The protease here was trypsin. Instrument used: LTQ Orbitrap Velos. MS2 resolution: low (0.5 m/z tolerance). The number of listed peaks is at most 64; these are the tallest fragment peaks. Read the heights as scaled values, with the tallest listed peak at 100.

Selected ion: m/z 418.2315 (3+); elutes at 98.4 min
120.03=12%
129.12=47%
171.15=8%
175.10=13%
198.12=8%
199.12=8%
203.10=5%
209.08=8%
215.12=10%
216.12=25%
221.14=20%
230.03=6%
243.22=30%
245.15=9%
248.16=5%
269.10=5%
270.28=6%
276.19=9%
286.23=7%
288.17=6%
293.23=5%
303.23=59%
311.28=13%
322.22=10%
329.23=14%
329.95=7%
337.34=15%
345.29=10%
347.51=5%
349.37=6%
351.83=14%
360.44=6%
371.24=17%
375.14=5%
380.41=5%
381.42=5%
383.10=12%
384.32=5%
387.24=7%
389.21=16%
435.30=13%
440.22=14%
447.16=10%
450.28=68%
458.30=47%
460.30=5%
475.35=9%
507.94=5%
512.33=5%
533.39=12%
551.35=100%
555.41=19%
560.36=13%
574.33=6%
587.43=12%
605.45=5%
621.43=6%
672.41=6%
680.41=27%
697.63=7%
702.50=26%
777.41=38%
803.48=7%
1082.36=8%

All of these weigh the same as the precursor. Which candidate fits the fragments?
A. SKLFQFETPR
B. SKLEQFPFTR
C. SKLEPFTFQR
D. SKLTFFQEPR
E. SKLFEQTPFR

Answer: C

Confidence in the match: almost certain
Marked peaks: 175.10 -> y1, 303.23 -> y2, 450.28 -> y3, 551.35 -> y4, 276.19 -> y4++, 216.12 -> b2, 329.23 -> b3, 458.30 -> b4, 555.41 -> b5, 702.50 -> b6, 351.83 -> b6++, 803.48 -> b7, 286.23 -> y2-NH3, 533.39 -> y4-H2O, 680.41 -> y5-H2O, 574.33 -> y9-H2O++, 198.12 -> b2-H2O, 311.28 -> b3-H2O, 440.22 -> b4-H2O, 389.21 -> y6-H2O++ or y9+++, 120.03 -> immonium F